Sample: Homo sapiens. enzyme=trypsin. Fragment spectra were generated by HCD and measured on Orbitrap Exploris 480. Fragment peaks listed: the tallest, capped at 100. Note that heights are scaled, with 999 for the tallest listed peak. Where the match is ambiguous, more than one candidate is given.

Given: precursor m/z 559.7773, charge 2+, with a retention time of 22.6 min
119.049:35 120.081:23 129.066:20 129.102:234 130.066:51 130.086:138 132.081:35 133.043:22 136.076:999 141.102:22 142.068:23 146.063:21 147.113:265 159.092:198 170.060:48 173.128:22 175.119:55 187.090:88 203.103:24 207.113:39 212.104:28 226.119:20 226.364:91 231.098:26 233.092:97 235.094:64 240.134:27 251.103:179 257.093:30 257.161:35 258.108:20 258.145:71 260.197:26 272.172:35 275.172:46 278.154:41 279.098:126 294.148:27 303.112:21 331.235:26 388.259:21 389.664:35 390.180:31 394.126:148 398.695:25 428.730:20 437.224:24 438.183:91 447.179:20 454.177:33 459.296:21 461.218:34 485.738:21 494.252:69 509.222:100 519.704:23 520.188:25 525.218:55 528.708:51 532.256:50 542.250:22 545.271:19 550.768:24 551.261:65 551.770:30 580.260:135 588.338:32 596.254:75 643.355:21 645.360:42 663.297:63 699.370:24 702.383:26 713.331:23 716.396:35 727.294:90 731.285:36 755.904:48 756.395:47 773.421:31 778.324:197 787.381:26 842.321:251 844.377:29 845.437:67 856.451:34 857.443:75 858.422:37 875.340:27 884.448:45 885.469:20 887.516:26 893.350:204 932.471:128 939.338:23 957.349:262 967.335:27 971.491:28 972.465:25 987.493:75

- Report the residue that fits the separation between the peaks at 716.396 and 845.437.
  That is a gap of 129.041, so it matches glutamate (E) (residue mass 129.043).

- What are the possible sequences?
  WSEQEQAIK
How sure: 99%

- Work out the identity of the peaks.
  [(129.102, "y1-18"), (130.086, "y1-17"), (147.113, "y1"), (159.092, "imm. W"), (260.197, "y2"), (331.235, "y3"), (459.296, "y4"), (550.768, "p-18^2"), (551.261, "p-17^2"), (588.338, "y5"), (699.370, "y6-17"), (716.396, "y6"), (845.437, "y7"), (932.471, "y8")]
Probably co-isolated: YDDM[Oxidation]AAC[Carbamidomethyl]MK (2+, m/z 560.71): y2 278.154, b2 279.098, b3 394.126, y3 438.183, y4 509.222, y5 580.260, y6 727.294, y7 842.321, y8 957.349